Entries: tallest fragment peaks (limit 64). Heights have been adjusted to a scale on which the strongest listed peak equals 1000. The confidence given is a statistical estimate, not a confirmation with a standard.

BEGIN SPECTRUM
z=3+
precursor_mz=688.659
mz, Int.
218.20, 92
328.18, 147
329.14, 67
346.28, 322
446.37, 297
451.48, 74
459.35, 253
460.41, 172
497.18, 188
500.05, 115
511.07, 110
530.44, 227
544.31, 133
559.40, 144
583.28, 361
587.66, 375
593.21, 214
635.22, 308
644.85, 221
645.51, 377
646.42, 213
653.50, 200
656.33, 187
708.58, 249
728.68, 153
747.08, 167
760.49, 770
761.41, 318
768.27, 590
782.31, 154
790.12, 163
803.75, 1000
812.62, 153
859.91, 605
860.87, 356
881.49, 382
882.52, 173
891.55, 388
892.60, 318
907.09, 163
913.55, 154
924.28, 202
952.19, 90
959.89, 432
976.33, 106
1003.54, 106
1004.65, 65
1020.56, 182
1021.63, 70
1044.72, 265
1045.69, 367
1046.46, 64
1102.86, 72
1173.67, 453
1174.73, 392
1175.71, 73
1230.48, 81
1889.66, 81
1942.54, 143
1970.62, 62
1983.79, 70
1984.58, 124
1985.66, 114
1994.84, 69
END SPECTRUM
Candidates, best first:
1. (ac)-KTAFIDYYEMDDALQAK [40%]
Observed mass: 2062.955 Da
Assigned peaks: y2 (218.20) | y3 (346.28) | y8^2 (446.37) | y4 (459.35) | y9^2 (511.07) | y5 (530.44) | b9^2 (587.66) | y6 (645.51) | y7 (760.49) | y7 13C (761.41) | b12^2 (768.27) | b13^2 (803.75) | b14^2 (859.91) | b7 (881.49) | b7 13C (882.52) | y8 (891.55) | b15^2 (924.28) | b16^2 (959.89) | y9-17 (1003.54) | y9-17 13C (1004.65) | y9 (1020.56) | y9 13C (1021.63) | b8 (1044.72) | b9 (1173.67) | b9 13C (1174.73)

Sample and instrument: The sample was sourced from Arabidopsis thaliana. Enzyme used for proteolysis: trypsin. The experiment used LTQ Orbitrap Velos as its mass spectrometer. Fragment masses are of low resolution, good to about 0.5 m/z.